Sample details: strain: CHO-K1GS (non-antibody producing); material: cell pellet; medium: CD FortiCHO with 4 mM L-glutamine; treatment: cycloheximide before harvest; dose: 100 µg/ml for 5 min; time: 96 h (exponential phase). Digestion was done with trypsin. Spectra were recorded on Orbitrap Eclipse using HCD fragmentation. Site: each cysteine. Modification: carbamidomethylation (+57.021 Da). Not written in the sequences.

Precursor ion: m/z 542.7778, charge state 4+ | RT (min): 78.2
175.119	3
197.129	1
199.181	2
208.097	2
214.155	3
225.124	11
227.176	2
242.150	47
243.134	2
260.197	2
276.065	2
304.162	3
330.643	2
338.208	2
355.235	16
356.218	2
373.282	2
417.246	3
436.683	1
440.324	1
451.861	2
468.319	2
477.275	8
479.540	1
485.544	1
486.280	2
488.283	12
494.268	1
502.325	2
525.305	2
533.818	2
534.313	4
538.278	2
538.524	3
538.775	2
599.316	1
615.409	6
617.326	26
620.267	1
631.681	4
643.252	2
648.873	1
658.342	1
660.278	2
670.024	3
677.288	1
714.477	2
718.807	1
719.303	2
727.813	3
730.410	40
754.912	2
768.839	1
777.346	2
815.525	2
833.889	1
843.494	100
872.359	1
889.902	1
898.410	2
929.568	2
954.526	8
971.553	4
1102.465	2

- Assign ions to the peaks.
  y2+ +IK: 260.197
y3+ +L: 373.282
y4+ +E: 502.325
y5+ +L: 615.409
y6+ +V: 714.477
y7+ +T: 815.525
y8+ +N: 929.568
y9++ +H: 533.818
y9+++: 356.218
y11++ +MV: 648.873
y13++ +PD: 754.912
y16+++ +IRD: 631.681
y17+++ +D: 670.024
b2+ +CD: 276.065
b5+ +IRD: 660.278
b5++: 330.643
b7+ +PD: 872.359
b7++: 436.683
b9+ +MV: 1102.465
b10++ +H: 620.267
b11++ +N: 677.288
b11+++: 451.861
b12++ +T: 727.813
b12+++: 485.544
b13++ +V: 777.346
b14++ +L: 833.889
b15++ +E: 898.410
y9-NH3++: 525.305
b5-NH3+: 643.252
b12-H2O++: 718.807
b12-NH3++: 719.303
b13-NH3++: 768.839
b15-NH3++: 889.902
parent-H2O++++: 538.278
parent-NH3++++: 538.524
parent-NH3++++ isotope: 538.775

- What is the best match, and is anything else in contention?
  CDIRDPDMVHNTVLELIK (almost certain)
Apparently also in the isolation window: LQLLEALER (2+), giving y1+ 175.119, b2+ 242.150, y2+ 304.162, b3+ 355.235, y3+ 417.246, b4+ 468.319, y4+ 488.283, y5+ 617.326, y6+ 730.410, y7+ 843.494, y8+ 971.553